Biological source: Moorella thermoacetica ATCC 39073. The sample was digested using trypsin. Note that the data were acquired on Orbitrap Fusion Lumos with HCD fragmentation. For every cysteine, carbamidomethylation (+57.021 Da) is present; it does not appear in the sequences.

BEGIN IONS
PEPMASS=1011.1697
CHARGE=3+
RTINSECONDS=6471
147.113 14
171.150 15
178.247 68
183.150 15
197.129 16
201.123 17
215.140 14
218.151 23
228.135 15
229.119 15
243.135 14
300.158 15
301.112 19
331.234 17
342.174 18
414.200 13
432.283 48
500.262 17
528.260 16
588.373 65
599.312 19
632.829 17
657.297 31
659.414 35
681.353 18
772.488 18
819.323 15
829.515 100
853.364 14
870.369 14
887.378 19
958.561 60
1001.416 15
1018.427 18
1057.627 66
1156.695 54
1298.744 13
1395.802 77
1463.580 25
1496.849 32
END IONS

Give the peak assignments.
y1 +K (147.113); y2 +A (218.151); y3 +L (331.234); y4 +T (432.283); y6 +GV (588.373); y7 +A (659.414); y8 +L (772.488); y9 +G (829.515); y10 +E (958.561); y11 +V (1057.627); y12 +V (1156.695); b2 +IN (228.135); b3 +N (342.174); b4 +W (528.260); b5 +E (657.297); b8 +TEM (1018.427); b12 (1463.580); y2-NH3 (201.123); b7-NH3 (870.369); b8-NH3 (1001.416); a4 (500.262); TL-H2O internal (197.129); TL internal (215.140); DL internal (229.119); LE internal (243.135); EAV internal (300.158)

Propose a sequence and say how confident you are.
#1 INNWETEMTNDDLEAVVVEGLAGVTLAK	high, 99%

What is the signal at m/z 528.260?
m/z 528.260, ion b4, the first 4 residues (INNW), charge 1+.

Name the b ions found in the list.
b2, b3, b4, b5, b8 and b12.

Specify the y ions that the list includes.
y1, y2, y3, y4, y6, y7, y8, y9, y10, y11 and y12.

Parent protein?
Citrate lyase (Moth_0400, Q2RLF5), residues 67 to 94.